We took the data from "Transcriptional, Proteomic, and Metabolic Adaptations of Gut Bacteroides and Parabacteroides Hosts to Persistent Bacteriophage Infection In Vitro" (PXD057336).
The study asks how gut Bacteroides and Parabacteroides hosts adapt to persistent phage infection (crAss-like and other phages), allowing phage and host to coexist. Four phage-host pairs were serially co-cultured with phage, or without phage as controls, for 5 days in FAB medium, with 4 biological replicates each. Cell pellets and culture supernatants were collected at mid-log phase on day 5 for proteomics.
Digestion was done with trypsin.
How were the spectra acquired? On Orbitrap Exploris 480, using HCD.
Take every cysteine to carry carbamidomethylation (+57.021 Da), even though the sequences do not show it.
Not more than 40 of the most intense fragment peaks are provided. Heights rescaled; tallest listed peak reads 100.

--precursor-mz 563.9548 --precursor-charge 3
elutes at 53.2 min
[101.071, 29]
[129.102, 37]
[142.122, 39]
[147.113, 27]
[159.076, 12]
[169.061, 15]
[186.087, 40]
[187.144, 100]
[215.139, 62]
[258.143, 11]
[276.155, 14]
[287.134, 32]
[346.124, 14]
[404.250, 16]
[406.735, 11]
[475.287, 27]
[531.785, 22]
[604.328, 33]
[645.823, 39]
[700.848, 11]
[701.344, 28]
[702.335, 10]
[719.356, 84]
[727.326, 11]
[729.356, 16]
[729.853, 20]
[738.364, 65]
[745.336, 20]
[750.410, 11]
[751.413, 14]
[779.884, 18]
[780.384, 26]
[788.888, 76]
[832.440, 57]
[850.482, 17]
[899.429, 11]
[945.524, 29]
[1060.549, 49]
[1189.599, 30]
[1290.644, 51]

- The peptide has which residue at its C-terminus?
  It is lysine (K).

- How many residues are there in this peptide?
  15 residues long.

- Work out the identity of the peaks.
  147.11,y1
276.16,y2
404.25,y3
475.29,y4
604.33,y5
719.36,y6
832.44,y7
945.52,y8
1060.55,y9
1189.60,y10
1290.64,y11
645.82,y11++
738.36,y13++
788.89,y14++
215.14,b2
745.34,b7
129.10,y1-H2O
258.14,y2-H2O
701.34,y6-H2O
702.34,y6-NH3
700.85,y12-H2O++
729.36,y13-H2O++
729.85,y13-NH3++
779.88,y14-H2O++
727.33,b7-H2O
187.14,a2
159.08,internal-TG
186.09,internal-GQ
287.13,internal-TGQ
346.12,internal-TED
101.07,immonium Q
780.38,y14-H2O++ iso1

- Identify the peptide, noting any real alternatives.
  ITGQTEDLLDEAKEK 0.99

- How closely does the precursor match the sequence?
  Since the calculated m/z is 563.9562, the error works out to -2.5 ppm.

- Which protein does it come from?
  YtxH domain-containing protein (GAO51_04880, A0A6I0PQI2, Bacteroides thetaiotaomicron), residues 45 to 59 (shared; other genes: 3).

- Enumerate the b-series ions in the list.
  b2 and b7.

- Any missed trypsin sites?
  1, on the C-terminal side of K13.